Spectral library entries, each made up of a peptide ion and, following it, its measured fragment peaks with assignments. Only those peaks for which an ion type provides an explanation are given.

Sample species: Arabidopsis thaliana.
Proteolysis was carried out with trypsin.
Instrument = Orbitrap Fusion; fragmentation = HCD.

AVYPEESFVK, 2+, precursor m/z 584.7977
1) 130.087 5 = y(1)-17
2) 136.076 100 = Y immonium
3) 143.118 39 = a(2)
4) 147.113 7 = y(1)
5) 171.113 19 = b(2)
6) 233.130 7 = int YP-28
7) 261.125 6 = int YP
8) 356.146 17 = int PEE
9) 418.215 77 = y(7)^2
10) 480.285 9 = y(4)
11) 499.747 17 = y(8)^2
12) 609.323 13 = y(5)
13) 671.312 6 = b(6)-18
14) 689.318 7 = b(6)
15) 738.366 17 = y(6)
16) 835.421 94 = y(7)
17) 998.487 32 = y(8)
Confidence: 0.99

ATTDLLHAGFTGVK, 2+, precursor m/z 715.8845
1) 110.071 31 = H immonium
2) 120.081 26 = F immonium
3) 129.102 44 = y(1)-18
4) 130.086 43 = y(1)-17
5) 145.097 22 = a(2)
6) 147.113 66 = y(1)
7) 173.092 37 = b(2)
8) 256.129 31 = b(3)-18
9) 389.168 50 = b(4)
10) 404.249 25 = y(4)
11) 474.253 23 = a(5)
12) 484.240 23 = b(5)-18
13) 502.253 34 = b(5)
14) 608.342 45 = y(6)
15) 679.380 87 = y(7)
16) 752.392 24 = b(7)
17) 816.439 100 = y(8)
18) 929.508 45 = y(9)
Confidence: 0.99

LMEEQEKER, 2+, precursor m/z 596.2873
1) 86.096 10 = L/I immonium
2) 102.055 2 = E immonium
3) 104.053 4 = M immonium
4) 175.119 14 = y(1)
5) 217.137 66 = a(2)
6) 231.097 2 = int EE-28
7) 233.096 5 = int ME-28
8) 245.132 23 = b(2)
9) 258.108 2 = int EQ
10) 259.092 3 = int EE
11) 261.090 10 = int ME
12) 304.161 6 = y(2)
13) 336.176 3 = y(5)-18^2
14) 369.140 3 = int EEQ-18
15) 374.174 7 = b(3)
16) 387.151 3 = int EEQ
17) 390.132 4 = int MEE
18) 400.700 6 = y(6)-18^2
19) 409.703 9 = y(6)^2
20) 432.255 12 = y(3)
21) 465.220 23 = y(7)-18^2
22) 474.224 29 = y(7)^2
23) 531.232 3 = y(8)-17^2
24) 539.745 62 = y(8)^2
25) 561.298 12 = y(4)
26) 587.286 7 = precursor-18^2
27) 587.776 3 = precursor-17^2
28) 671.344 3 = y(5)-18
29) 672.330 6 = y(5)-17
30) 689.355 30 = y(5)
31) 800.391 4 = y(6)-18
32) 818.397 45 = y(6)
33) 929.430 10 = y(7)-18
34) 930.412 7 = y(7)-17
35) 947.440 100 = y(7)
36) 1078.477 20 = y(8)
Confidence: 0.99

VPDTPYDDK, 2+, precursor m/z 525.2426
1) 84.080 6 = K-17 immonium
2) 129.102 9 = y(1)-18
3) 130.086 5 = y(1)-17
4) 136.075 4 = Y immonium
5) 147.112 11 = y(1)
6) 169.133 10 = a(2)
7) 185.091 11 = int PD-28
8) 189.087 2 = int DT-28
9) 197.128 7 = b(2)
10) 213.086 34 = int PD
11) 217.081 2 = int DT
12) 244.129 2 = y(2)-18
13) 262.139 35 = y(2)
14) 296.125 2 = int PDT-18
15) 312.155 3 = b(3)
16) 314.133 19 = int PDT
17) 319.144 2 = y(5)^2
18) 360.664 5 = y(6)-18^2
19) 376.150 11 = int PYD
20) 377.166 9 = y(3)
21) 413.205 4 = b(4)
22) 466.702 25 = y(8)-18^2
23) 475.707 100 = y(8)^2
24) 477.198 4 = int DTPY
25) 491.176 10 = int PYDD
26) 540.230 4 = y(4)
27) 619.271 4 = y(5)-18
28) 637.280 52 = y(5)
29) 689.274 10 = int PDTPYD
30) 720.318 4 = y(6)-18
31) 738.328 30 = y(6)
32) 788.343 2 = b(7)
33) 835.344 6 = y(7)-18
34) 853.354 39 = y(7)
35) 932.393 3 = y(8)-18
36) 950.406 22 = y(8)
Confidence: 0.99

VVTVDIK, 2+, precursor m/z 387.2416
1) 72.081 100 = V immonium
2) 74.060 2 = T immonium
3) 84.081 4 = K-17 immonium
4) 86.096 7 = L/I immonium
5) 129.102 17 = y(1)-18
6) 130.086 5 = y(1)-17
7) 147.113 23 = y(1)
8) 171.149 66 = a(2)
9) 173.128 18 = int VT-28
10) 183.113 2 = int VT-18
11) 199.144 13 = b(2)
12) 201.123 25 = int VT
13) 215.104 2 = int VD
14) 242.186 3 = y(2)-18
15) 260.196 35 = y(2)
16) 282.183 3 = b(3)-18
17) 316.150 46 = int TVD
18) 375.223 19 = y(3)
19) 415.218 6 = int VTVD
20) 429.233 3 = int TVDI
21) 474.290 5 = y(4)
22) 575.337 26 = y(5)
23) 656.396 3 = y(6)-18
24) 674.405 7 = y(6)
Confidence: 0.99